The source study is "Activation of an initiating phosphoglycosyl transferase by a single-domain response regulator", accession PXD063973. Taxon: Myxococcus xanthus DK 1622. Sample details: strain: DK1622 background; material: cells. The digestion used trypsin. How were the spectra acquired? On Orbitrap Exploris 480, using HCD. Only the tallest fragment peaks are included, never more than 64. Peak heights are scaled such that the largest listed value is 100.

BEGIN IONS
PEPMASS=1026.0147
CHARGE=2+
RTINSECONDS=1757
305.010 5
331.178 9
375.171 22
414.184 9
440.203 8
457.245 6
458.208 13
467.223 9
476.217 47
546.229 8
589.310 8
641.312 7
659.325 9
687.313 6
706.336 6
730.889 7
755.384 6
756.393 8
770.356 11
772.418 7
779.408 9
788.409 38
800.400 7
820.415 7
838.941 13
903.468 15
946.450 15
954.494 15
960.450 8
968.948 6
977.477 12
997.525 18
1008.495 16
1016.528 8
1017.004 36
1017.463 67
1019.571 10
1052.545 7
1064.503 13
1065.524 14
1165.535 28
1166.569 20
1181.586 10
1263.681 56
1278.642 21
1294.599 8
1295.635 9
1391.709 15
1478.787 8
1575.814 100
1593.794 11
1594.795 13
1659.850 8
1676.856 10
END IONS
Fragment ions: b3 at 375.171; b4-18 at 458.208; y3 at 467.223; b4 at 476.217; b7 at 687.313; y13-18^2 at 730.889; b8-18 at 770.356; y14-18^2 at 779.408; y14^2 at 788.409; y15^2 at 838.941; p-18^2 at 1017.004; y8 at 1019.571; y10 at 1263.681; y13 at 1478.787; y14 at 1575.814; y15-17 at 1659.850; y15 at 1676.856
Putative IDs:
1. MDKTPGGTPFPTQLLYER | probable
Modifications: none
Elemental formula: C92H143N23O28S
Calculated monoisotopic mass: 2050.0194 Da
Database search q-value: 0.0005
Protein match: O-methyltransferase family protein (MXAN_2296, Q1DA06)
Residues: 1-18
Organism: Myxococcus xanthus
Measured neutral mass: 2050.015 Da